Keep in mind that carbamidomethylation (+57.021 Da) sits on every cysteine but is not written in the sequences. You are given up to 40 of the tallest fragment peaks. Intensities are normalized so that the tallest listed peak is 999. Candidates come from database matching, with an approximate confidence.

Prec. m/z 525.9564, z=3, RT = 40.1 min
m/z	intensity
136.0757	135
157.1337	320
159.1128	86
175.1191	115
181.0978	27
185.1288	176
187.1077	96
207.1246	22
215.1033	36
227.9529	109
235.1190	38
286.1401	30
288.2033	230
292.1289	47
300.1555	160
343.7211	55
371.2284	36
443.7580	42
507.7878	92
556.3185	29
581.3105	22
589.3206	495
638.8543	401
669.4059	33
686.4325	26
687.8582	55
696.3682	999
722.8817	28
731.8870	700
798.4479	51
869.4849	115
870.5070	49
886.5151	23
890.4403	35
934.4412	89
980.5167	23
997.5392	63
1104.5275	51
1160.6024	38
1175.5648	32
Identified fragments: 175.12 y1+ +R, 288.20 y2+ +L, 686.43 y5+ +LRE, 343.72 y5++, 886.52 y7+ +AE, 443.76 y7++, 507.79 y8++ +Q, 589.32 y9++ +Y, 638.85 y10++ +V, 696.37 y11++ +D, 731.89 y12++ +A, 185.13 b2+ +LA, 300.16 b3+ +D, 556.32 y4-NH3+, 669.41 y5-NH3+, 798.45 y6-NH3+, 869.48 y7-NH3+, 997.54 y8-NH3+, 1160.60 y9-NH3+, 687.86 y11-NH3++, 722.88 y12-H2O++, 157.13 a2+, 187.11 internal DV-CO, 215.10 internal DV, 286.14 internal ADV, 292.13 internal YQ, 136.08 imm. Y
Suggested sequence: LADVYQAELRELR - high, 99%
Molecular formula: C69H114N20O22
Calculated mass: 1574.8417 Da
Mass error: +3.6 ppm
Matched intensity: 88%
Backbone bonds with an ion: 9 of 12
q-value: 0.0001
From protein: Glial fibrillary acidic protein (Gfap, P03995)
Order taken from the database: A7-E8, L9-E11

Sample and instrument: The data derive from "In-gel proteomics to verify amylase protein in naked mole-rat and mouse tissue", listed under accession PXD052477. The study covers Mus musculus and Heterocephalus glaber. The sample: extract: in-gel tryptic digest. The sample was digested using trypsin. MS2 spectra: HCD, acquired on Orbitrap Exploris 480.